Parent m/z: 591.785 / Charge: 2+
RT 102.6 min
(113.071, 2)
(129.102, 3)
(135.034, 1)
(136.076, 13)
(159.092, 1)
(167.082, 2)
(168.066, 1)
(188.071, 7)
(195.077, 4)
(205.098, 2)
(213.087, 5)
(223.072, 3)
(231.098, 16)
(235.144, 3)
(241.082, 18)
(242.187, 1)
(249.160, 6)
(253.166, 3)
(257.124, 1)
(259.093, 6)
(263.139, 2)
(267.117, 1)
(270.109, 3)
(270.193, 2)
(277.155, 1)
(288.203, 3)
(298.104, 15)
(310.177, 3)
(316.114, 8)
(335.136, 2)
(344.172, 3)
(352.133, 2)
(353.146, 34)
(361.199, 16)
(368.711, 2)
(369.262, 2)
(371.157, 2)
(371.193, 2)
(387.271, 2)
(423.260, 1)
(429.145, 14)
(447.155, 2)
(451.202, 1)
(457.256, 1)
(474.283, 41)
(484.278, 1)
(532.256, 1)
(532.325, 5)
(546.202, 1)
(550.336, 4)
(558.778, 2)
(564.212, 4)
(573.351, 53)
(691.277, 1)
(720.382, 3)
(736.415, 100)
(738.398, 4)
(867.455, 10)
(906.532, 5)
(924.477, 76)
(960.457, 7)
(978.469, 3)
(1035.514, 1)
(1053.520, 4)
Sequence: EEGMYVLRW [very high, 99%]
Mods: none
Calculated monoisotopic mass: 1181.5539 Da
Intensity explained: 78%
Backbone bonds with an ion: 8 of 8
Species: Homo sapiens
Fragment ions: 136.076 = Imm-Y, 159.092 = Imm-W, 205.098 = y1+, 231.098 = a2+, 235.144 = int YV-CO, 241.082 = b2-H2O+, 259.093 = b2+, 263.139 = int YV, 270.193 = int LR, 298.104 = b3-H2O+, 316.114 = b3+, 344.172 = y2-NH3+, 352.133 = int GMY, 361.199 = y2+, 368.711 = y5++, 369.262 = int VLR, 429.145 = b4-H2O+, 447.155 = b4+, 451.202 = int GMYV, 457.256 = y3-NH3+, 474.283 = y3+, 532.325 = int YVLR, 573.351 = y4+, 691.277 = b6-H2O+, 736.415 = y5+, 867.455 = y6+, 924.477 = y7+, 960.457 = b8-H2O+, 978.469 = b8+, 1035.514 = y8-H2O+, 1053.520 = y8+

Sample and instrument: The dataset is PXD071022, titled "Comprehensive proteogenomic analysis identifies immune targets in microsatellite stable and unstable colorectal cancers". Sampled organism(s): Homo sapiens. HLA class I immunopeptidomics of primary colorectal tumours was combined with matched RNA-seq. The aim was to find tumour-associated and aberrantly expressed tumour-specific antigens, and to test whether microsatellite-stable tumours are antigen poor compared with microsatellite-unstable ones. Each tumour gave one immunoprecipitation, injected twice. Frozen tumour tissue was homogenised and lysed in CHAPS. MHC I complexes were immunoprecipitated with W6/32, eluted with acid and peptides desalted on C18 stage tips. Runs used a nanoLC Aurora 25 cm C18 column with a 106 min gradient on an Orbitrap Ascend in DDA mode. Sample details: material: primary tumor tissue (colon); clinical group: colorectal signet ring cell carcinoma; extract: HLA class I peptides (W6/32 immunoprecipitation). Which protease was used? None; the peptides were measured undigested. Source instrument: Orbitrap Ascend.